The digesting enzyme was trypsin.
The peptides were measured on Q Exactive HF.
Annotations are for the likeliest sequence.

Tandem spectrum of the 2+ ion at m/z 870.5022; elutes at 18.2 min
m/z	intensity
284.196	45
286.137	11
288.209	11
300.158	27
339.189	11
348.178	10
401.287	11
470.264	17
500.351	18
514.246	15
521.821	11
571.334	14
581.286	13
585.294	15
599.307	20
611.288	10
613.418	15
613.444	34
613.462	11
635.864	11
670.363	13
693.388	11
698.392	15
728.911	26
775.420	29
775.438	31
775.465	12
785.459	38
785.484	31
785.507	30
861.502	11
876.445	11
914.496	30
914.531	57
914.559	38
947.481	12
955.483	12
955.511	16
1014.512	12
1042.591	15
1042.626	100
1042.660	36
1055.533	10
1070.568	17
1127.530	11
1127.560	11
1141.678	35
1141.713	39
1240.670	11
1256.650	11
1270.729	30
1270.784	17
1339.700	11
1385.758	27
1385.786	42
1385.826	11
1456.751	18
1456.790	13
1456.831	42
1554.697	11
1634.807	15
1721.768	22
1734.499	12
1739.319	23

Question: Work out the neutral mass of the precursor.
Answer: Using (m/z − 1.00728) × 2, the mass is 1738.990 Da.

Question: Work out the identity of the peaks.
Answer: y3+ +IIR (401.29); y4+ +V (500.35); y5+ +I (613.44); y7+ +GD (785.48); y8+ +E (914.53); y9+ +K (1042.63); y9++ (521.82); y10+ +V (1141.68); y11+ +E (1270.73); y11++ (635.86); y12+ +D (1385.76); y12++ (693.39); y13+ +A (1456.79); y13++ (728.91); y14++ +L (785.46); b3+ +GIL (284.20); b5+ +AD (470.26); b6+ +E (599.31); b9+ +VKE (955.51); b11+ +GD (1127.56); b13+ +IV (1339.70); b13++ (670.36); b6-H2O+ (581.29); parent-H2O++ (861.50); internal LAD (300.16)

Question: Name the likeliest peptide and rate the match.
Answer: GILADEVKEGDIVIIR (very high, 99%)

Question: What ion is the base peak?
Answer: Ion y9+ is the peak at m/z 1042.626: the last 9 residues (KEGDIVIIR), charge 1+.

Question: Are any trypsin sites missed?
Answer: 1 in total, after K8.

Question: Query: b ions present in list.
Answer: b3, b5, b6, b9, b11 and b13.

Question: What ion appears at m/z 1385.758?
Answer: What appears at m/z 1385.758 is y12+, namely the last 12 residues (DEVKEGDIVIIR), charge 1+.